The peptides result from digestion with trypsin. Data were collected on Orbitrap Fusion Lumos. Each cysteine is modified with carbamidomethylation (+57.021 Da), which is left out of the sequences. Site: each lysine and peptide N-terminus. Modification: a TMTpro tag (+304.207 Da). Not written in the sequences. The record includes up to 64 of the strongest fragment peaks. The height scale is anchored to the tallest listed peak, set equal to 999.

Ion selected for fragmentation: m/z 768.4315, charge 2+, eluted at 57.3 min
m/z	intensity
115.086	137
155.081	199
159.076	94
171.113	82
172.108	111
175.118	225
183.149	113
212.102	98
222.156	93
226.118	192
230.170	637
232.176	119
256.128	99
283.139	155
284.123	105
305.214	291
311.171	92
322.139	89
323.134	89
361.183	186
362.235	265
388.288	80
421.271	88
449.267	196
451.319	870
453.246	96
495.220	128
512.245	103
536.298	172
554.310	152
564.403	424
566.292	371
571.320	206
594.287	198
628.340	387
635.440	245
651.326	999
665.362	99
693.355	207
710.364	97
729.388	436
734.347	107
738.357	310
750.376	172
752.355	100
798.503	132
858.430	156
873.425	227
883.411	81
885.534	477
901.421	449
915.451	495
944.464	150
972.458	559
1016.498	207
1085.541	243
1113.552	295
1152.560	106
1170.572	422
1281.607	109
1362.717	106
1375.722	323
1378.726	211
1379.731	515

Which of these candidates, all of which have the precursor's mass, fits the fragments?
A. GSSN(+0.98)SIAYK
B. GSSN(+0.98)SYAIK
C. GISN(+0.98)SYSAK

Choose B, GSSN(+0.98)SYAIK. Matched b and y ions: 9 for A, 13 for B and 3 for C.

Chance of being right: 0.99
Fragment annotation: [(451.319, "y1+ +K"), (564.403, "y2+ +I"), (635.440, "y3+ +A"), (798.503, "y4+ +Y"), (885.534, "y5+ +S"), (362.235, "b1+ +G"), (449.267, "b2+ +S"), (536.298, "b3+ +S"), (651.326, "b4+ +N(+0.98)"), (738.357, "b5+ +S"), (901.421, "b6+ +Y"), (972.458, "b7+ +A"), (1085.541, "b8+ +I"), (883.411, "b6-H2O+"), (421.271, "a2+"), (710.364, "a5+"), (873.425, "a6+"), (944.464, "a7+"), (322.139, "internal-SYA"), (305.214, "tag ion")]